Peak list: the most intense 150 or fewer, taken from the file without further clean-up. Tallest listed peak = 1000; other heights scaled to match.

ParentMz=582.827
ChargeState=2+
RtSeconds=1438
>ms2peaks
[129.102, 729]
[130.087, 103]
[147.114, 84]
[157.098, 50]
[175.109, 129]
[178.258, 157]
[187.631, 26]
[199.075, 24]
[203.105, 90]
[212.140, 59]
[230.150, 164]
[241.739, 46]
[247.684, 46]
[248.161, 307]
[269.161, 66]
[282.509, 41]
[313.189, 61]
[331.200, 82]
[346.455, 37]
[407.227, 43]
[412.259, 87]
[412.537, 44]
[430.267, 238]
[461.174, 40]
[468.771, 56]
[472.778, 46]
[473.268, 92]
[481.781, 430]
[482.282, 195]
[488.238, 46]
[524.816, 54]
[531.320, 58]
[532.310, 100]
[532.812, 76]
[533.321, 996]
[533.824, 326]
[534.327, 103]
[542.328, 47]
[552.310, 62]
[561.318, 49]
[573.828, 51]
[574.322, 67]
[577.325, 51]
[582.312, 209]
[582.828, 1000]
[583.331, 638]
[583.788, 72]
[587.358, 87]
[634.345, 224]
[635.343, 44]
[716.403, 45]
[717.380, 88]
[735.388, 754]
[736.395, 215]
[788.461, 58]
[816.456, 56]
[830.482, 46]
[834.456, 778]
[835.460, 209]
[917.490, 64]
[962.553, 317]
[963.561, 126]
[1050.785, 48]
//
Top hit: TTKVTGSLETK (confidence 99%)
Modifications: none
Share of listed intensity explained: 73%
Cleavages seen: 9 of 10
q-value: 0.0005
Protein: Non-selective voltage-gated ion channel VDAC1 (VDAC1, P21796)
Protein positions: 51-61
Species: Homo sapiens
Observed mass: 1163.639 Da
Matched peaks: 147.11 [y1] | 248.16 [y2] | 577.33 [y5] | 634.35 [y6] | 735.39 [y7] | 834.46 [y8] | 962.55 [y9] | 481.78 [y9++] | 532.31 [y10++] | 203.11 [b2] | 331.20 [b3] | 430.27 [b4] | 531.32 [b5] | 788.46 [b8] | 917.49 [b9] | 129.10 [y1-H2O] | 130.09 [y1-NH3] | 230.15 [y2-H2O] | 473.27 [y4-NH3] | 717.38 [y7-H2O] | 816.46 [y8-H2O] | 472.78 [y9-H2O++] | 313.19 [b3-H2O] | 412.26 [b4-H2O] | 175.11 [a2] | 573.83 [precursor-H2O++] | 574.32 [precursor-NH3++] | 582.83 [precursor++] | 482.28 [y9++ isotope] | 532.81 [y10++ isotope] | 583.33 [precursor++ isotope] | 635.34 [y6 isotope] | 736.40 [y7 isotope] | 835.46 [y8 isotope] | 963.56 [y9 isotope]

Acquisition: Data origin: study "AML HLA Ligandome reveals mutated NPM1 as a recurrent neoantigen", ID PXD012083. Material from Homo sapiens was analysed. Experimental condition: clinical group: acute myeloid leukemia; extract: HLA-bound peptides (immunoprecipitation). Prep note: protease digestion skipped. Fragmentation technique: HCD.